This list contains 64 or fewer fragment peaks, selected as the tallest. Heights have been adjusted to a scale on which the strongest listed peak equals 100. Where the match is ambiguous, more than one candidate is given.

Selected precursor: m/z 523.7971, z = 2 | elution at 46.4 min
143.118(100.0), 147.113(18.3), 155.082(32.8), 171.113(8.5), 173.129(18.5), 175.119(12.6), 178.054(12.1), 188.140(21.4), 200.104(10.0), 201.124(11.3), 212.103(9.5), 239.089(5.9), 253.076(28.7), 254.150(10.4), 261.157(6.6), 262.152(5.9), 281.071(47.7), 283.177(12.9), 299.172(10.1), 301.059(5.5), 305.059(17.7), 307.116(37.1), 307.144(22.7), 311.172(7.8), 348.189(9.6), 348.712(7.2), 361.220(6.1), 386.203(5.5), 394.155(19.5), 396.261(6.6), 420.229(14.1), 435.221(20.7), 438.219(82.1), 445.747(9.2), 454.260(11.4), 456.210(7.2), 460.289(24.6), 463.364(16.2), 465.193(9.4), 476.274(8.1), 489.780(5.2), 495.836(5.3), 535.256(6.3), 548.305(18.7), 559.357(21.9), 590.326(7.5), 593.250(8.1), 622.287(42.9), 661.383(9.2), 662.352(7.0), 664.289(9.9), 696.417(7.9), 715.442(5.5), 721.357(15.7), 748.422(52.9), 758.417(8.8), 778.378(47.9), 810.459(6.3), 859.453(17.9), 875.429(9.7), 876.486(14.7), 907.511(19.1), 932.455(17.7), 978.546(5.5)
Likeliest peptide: (+57.02)-IQSILSSGGK
Conf.: very likely, 90%
Modifications: carbamidomethylation on the N-terminus
Elemental formula: C44H79N13O16
Calculated mass: 1045.5768 Da
Share of listed intensity explained: 27%
Bond coverage: 8 of 9
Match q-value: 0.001
Species: Mus musculus
Neutral mass: 1045.580 Da
Stretches of unproven order: none
Annotation:
mz,ion
143.12,a1
147.11,y1
171.11,b1
261.16,y3
299.17,b2
348.19,y4
386.20,b3
435.22,y5
548.31,y6
661.38,y7
748.42,y8
859.45,y9-NH3
876.49,y9

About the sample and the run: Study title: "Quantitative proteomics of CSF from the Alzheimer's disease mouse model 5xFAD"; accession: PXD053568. The material is from Mus musculus. Sample details: material: cerebrospinal fluid. enzyme=trypsin. The instrument was Q Exactive HF, and the fragmentation method was HCD.